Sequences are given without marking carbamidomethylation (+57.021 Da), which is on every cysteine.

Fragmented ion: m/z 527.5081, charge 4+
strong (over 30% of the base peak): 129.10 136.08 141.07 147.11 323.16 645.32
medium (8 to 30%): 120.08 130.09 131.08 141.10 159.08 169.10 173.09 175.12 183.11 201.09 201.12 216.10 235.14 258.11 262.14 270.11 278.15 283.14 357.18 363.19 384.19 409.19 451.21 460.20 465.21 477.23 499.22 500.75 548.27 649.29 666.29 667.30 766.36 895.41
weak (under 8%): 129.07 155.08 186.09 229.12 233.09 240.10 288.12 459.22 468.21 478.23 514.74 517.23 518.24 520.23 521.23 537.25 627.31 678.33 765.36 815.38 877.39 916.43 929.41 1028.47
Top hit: AEQDKHGYVYSAIPANTDK
Posterior probability: 99%
Molecular formula: C92H139N25O32 | Monoisotopic mass: 2106.0018 Da | Precursor error: +0.7 ppm | Backbone bonds with an ion: 9 of 18 | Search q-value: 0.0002 | Neutral mass: 2106.003 Da
What each peak is:
129.10: y1-H2O
130.09: y1-NH3
131.08: internal SA-CO
136.08: immonium Y
141.07: internal SA-H2O
141.10: internal PA-CO
147.11: y1
159.08: internal SA
169.10: internal PA
173.09: a2
186.09: internal AN
201.09: b2
216.10: internal NT
240.10: internal EQ-H2O
258.11: internal EQ
262.14: y2
283.14: internal PAN
323.16: y6^2+
363.19: y3
384.19: internal PANT
459.22: y4-H2O
460.20: y4-NH3
465.21: b8^2+
477.23: y4
499.22: internal PANTD
514.74: b9^2+
548.27: y5
627.31: y6-H2O
645.32: y6
929.41: b8
1028.47: b9

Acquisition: The analysed material came from Treponema denticola ATCC 35405. SDS-PAGE for 6 min, in-gel trypsin digestion, Orbitrap (Q Exactive) LC-MS/MS, label-free quantification with MaxQuant. Recorded for this sample: strain: ATCC 35405. The proteins had been digested by trypsin. The experiment used Q Exactive as its mass spectrometer.